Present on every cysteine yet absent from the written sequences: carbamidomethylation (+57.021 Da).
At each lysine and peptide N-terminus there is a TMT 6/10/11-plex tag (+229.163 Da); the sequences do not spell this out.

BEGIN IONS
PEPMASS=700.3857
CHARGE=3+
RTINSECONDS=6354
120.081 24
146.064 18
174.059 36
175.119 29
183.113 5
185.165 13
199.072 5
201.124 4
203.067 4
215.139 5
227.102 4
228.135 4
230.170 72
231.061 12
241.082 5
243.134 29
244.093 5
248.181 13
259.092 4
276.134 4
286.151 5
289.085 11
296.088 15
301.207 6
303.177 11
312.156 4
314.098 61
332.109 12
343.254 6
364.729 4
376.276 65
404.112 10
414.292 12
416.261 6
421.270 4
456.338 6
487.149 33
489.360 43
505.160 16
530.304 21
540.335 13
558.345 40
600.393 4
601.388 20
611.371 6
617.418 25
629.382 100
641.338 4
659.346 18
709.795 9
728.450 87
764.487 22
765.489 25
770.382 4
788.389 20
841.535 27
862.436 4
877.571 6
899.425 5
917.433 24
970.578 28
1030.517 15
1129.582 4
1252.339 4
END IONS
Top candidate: AIGSAVLEVIEEENLQR - high
Theoretical neutral mass: 2098.1473 Da | Precursor mass error: -5.7 ppm | Explained intensity: 54% | Bonds covered: 15 of 16 | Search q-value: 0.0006 | Specificity: one end was not made by the enzyme
Ions assigned: 175.119 is y1, 303.177 is y2, 416.261 is y3, 530.304 is y4, 659.346 is y5, 788.389 is y6, 917.433 is y7, 1030.517 is y8, 1129.582 is y9, 301.207 is b1, 414.292 is b2, 558.345 is b4, 629.382 is b5, 728.450 is b6, 841.535 is b7, 970.578 is b8, 286.151 is y2-NH3, 641.338 is y5-H2O, 770.382 is y6-H2O, 899.425 is y7-H2O, 540.335 is b4-H2O, 611.371 is b5-H2O, 601.388 is a5, 215.139 is LE-CO internal, 228.135 is NL internal, 241.082 is EE-H2O internal, 243.134 is LE internal, 244.093 is EN internal, 259.092 is EE internal, 230.170 is whole tag

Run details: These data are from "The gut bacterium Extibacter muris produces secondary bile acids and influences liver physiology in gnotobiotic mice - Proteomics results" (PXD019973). Material from Mus musculus was analysed. Sample conditions: material: liver. Cleaved with trypsin. Data acquired on Q Exactive HF.